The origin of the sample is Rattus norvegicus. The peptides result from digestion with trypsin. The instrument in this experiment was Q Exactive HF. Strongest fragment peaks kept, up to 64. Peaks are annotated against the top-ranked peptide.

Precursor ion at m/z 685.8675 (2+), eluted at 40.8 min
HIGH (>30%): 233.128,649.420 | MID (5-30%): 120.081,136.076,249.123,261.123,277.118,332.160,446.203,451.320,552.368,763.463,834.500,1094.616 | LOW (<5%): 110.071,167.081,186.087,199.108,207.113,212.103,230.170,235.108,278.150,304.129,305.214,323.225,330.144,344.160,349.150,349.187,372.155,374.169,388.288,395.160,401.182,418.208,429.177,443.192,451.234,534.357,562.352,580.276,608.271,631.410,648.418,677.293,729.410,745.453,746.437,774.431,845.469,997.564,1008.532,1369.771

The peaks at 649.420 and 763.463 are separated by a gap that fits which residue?
A difference of 114.043 is observed; it matches asparagine (N), residue mass 114.043.

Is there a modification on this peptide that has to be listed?
Yes. Present: a TMTpro tag on K9.

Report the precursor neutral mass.
Computed: 1369.720 Da. Method: (m/z − 1.00728) × 2.

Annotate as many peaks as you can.
451.320 is y1+, 552.368 is y2+, 649.420 is y3+, 763.463 is y4+, 834.500 is y5+, 997.564 is y6+, 1094.616 is y7+, 277.118 is b2+, 374.169 is b3+, 608.271 is b5+, 534.357 is y2-H2O+, 631.410 is y3-H2O+, 745.453 is y4-H2O+, 746.437 is y4-NH3+, 249.123 is a2+, 580.276 is a5+, 186.087 is int AN, 199.108 is int PT, 207.113 is int YA-CO, 212.103 is int NP, 233.128 is int PY-CO, 235.108 is int YA, 261.123 is int PY, 332.160 is int PYA, 349.150 is int YAN, 446.203 is int PYAN, 120.081 is imm F, 136.076 is imm Y, 305.214 is whole tag

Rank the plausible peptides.
FEPYANPTK(+304.21), 99%